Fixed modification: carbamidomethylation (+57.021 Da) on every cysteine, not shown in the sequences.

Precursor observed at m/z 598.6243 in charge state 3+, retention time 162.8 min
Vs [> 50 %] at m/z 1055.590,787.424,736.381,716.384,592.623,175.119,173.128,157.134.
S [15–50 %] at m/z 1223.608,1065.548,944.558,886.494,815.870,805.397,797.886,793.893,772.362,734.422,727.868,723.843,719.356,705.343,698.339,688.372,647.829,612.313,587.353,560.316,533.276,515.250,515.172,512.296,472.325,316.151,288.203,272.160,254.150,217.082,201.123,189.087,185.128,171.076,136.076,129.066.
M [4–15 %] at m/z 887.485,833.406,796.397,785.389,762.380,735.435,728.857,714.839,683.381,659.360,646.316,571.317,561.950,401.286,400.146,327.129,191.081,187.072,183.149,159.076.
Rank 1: QAAQSVIVEAEQEVDR with a sodium ion in place of a proton (+21.982 Da); the site is not settled [40%]
Measured neutral mass: 1792.851 Da
Annotated peaks: {"y1": 175.119, "precursor-18^3": 592.623, "y5": 646.316, "y12^2": 698.339, "y14^2": 797.886, "y15^2": 833.406}

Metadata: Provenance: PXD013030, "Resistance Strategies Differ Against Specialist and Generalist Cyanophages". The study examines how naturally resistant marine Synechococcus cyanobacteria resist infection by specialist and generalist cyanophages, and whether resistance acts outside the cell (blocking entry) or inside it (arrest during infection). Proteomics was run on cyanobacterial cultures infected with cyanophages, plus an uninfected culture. Recorded for this sample: organism: Synechococcus; treatment: cyanophage infection. The peptides result from digestion with trypsin. The instrument was Q Exactive, and the fragmentation method was HCD.